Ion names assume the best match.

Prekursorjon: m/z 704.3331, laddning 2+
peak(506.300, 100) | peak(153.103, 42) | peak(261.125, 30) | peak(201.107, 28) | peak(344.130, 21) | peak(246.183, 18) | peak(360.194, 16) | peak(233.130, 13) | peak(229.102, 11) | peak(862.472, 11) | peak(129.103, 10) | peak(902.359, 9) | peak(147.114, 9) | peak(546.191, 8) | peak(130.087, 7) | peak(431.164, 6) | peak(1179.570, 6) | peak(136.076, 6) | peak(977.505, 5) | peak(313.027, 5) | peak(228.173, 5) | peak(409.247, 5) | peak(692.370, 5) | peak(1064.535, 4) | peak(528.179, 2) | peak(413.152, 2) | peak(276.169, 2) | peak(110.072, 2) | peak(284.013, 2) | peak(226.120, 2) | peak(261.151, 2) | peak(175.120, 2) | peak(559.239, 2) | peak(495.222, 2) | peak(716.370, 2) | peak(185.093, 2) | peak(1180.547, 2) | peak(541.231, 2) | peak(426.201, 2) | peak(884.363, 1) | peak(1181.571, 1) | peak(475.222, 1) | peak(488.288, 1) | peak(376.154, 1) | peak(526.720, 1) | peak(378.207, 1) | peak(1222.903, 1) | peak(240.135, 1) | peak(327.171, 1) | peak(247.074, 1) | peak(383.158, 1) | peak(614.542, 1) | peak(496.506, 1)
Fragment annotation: 147.114 = y_1 +K, 246.183 = y_2 +V, 409.247 = y_3 +Y, 506.300 = y_4 +P, 692.370 = y_6 +AD, 862.472 = y_8 +GL, 977.505 = y_9 +N(deam), 1064.535 = y_10 +S, 1179.570 = y_11 +D, 229.102 = b_2 +PM, 344.130 = b_3 +D, 431.164 = b_4 +S, 546.191 = b_5 +N(deam), 902.359 = b_9, 129.103 = y_1-H2O, 130.087 = y_1-NH3, 228.173 = y_2-H2O, 488.288 = y_4-H2O, 413.152 = b_4-H2O, 528.179 = b_5-H2O, 201.107 = a_2, 233.130 = internal PY-CO, 247.074 = internal MD, 261.125 = internal PY, 360.194 = internal PYV, 376.154 = internal DPY, 475.222 = internal DPYV, 136.076 = imm. Y
Hits:
- PMDSN(deam)GLADPYVK (prob. 99%)
PTMs: deamidation on N5; Chemical formula: C61H94N14O22S; Calculated monoisotopic mass: 1406.6388 Da; Explained intensity: 81%; Protein match: Rabphilin-3A (RPH3A, Q9Y2J0); Species: Homo sapiens; Neutral mass: 1406.652 Da; Order not fixed by the main ion series: P1-M2, G6-L7, A8-D9

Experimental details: Taxonomy: Homo sapiens. Cleavage enzyme: trypsin. Precursor fragmentation: HCD.